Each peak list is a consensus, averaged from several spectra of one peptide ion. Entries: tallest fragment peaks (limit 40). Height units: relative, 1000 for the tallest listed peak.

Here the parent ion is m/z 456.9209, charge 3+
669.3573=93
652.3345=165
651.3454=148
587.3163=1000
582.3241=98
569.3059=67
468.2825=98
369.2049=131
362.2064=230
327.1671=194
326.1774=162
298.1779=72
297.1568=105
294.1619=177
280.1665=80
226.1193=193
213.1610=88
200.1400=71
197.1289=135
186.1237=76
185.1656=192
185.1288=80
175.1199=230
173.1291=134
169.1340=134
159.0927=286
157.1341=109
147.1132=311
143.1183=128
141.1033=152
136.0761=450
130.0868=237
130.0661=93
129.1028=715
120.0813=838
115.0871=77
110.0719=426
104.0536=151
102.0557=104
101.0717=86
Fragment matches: 101.0717 = imm(Q) | 129.1028 = y1-H2O | 130.0868 = y1-NH3 | 147.1132 = y1 | 169.1340 = a2 | 197.1289 = b2 | 280.1665 = b3-H2O | 294.1619 = y6(2+) | 297.1568 = int(PQA) | 298.1779 = b3 | 362.2064 = y4 | 468.2825 = b5 | 569.3059 = y6-H2O | 582.3241 = b6 | 587.3163 = y6 | 651.3454 = b7-H2O | 652.3345 = b7-NH3 | 669.3573 = b7
Peptide candidates:
- PVTVANSIPQAGSK - 0.99
Mods: none | Chemical formula: C59H101N17O20 | Theoretical neutral mass: 1367.7409 Da | Residues whose order the peaks leave open: P1-V2, V4-A5, P9-Q10, A11-S13

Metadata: Biological source: Escherichia coli. The fragments were produced by HCD.